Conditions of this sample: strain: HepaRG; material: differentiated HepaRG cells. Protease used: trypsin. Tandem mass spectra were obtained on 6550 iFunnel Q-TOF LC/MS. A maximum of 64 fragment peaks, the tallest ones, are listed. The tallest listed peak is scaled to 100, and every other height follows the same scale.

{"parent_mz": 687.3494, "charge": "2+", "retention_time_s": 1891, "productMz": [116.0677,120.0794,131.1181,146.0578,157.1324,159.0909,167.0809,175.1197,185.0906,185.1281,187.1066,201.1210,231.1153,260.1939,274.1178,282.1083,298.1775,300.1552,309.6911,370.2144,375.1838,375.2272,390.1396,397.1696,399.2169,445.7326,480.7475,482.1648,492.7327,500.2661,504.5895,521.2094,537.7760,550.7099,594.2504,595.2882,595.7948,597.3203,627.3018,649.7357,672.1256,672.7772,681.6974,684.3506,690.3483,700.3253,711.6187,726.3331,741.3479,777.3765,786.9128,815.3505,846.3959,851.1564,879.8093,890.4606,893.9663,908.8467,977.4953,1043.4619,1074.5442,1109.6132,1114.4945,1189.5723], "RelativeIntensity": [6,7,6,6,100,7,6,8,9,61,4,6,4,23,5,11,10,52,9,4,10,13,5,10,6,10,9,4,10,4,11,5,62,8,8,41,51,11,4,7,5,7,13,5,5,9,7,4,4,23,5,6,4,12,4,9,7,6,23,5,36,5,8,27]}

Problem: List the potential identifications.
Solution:
* AIDPSISWEDIK (prob. 0.99)

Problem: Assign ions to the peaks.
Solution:
  157.1324 a2
  159.0909 imm(W)
  167.0809 PS-H2O internal
  185.0906 PS internal
  185.1281 b2
  201.1210 SI internal
  260.1939 y2
  274.1178 SW internal
  298.1775 PSI internal
  300.1552 b3
  375.2272 y3
  445.7326 y7++
  537.7760 y9++
  595.2882 y10++
  595.7948 y10++ 13C
  597.3203 b6
  684.3506 b7
  690.3483 y5
  700.3253 PSISWE internal
  777.3765 y6
  890.4606 y7
  977.4953 y8
  1074.5442 y9
  1114.4945 b10
  1189.5723 y10

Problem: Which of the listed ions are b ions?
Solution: b2, b3, b6, b7 and b10.

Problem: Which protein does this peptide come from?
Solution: 2-Hydroxyacid oxidase 1 (HAO1, Q9UJM8), residues 212 to 223.